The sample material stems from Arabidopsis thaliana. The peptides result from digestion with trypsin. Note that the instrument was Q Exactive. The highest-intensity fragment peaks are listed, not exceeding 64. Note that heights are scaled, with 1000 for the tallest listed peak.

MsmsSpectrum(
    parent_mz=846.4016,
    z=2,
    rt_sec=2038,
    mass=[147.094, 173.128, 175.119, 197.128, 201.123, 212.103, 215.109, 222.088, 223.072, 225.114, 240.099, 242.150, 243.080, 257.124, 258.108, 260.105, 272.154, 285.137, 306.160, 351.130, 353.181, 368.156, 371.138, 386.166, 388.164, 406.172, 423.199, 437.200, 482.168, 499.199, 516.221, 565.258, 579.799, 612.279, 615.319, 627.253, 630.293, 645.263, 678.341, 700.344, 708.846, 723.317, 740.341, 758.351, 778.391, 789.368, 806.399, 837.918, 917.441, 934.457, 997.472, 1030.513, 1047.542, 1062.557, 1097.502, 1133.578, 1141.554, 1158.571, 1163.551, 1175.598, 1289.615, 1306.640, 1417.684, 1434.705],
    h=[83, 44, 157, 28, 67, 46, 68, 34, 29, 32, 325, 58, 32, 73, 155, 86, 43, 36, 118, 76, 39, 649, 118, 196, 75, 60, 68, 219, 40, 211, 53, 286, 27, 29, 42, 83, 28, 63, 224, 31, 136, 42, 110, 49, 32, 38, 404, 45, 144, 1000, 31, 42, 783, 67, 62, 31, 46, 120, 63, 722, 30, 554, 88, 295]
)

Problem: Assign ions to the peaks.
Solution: 175.119 -> y1 +R, 306.160 -> y2 +M, 437.200 -> y3 +M, 565.258 -> y4 +Q, 678.341 -> y5 +L, 806.399 -> y6 +Q, 934.457 -> y7 +Q, 1047.542 -> y8 +I, 1175.598 -> y9 +Q, 1306.640 -> y10 +M, 1434.705 -> y11 +Q, 258.108 -> b2 +EQ, 386.166 -> b3 +Q, 645.263 -> b5 +MQ, 758.351 -> b6 +I, 789.368 -> y6-NH3, 1030.513 -> y8-NH3, 1158.571 -> y9-NH3, 1289.615 -> y10-NH3, 1417.684 -> y11-NH3, 240.099 -> b2-H2O, 368.156 -> b3-H2O, 499.199 -> b4-H2O, 627.253 -> b5-H2O, 740.341 -> b6-H2O, 242.150 -> internal-QI, 257.124 -> internal-QQ, 260.105 -> internal-QM, 388.164 -> internal-QQM, 516.221 -> internal-QQMQ

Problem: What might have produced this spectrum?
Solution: EQQMQIQQLQMMR (confidence 99%)

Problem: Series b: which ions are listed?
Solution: b2, b3, b5 and b6.

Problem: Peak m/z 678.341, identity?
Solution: Ion y5 is the peak at m/z 678.341: the last 5 residues (LQMMR), charge 1+.

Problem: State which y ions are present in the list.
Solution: y1, y2, y3, y4, y5, y6, y7, y8, y9, y10 and y11.

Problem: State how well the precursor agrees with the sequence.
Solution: The calculated m/z is 846.4049, so the error is -3.9 ppm.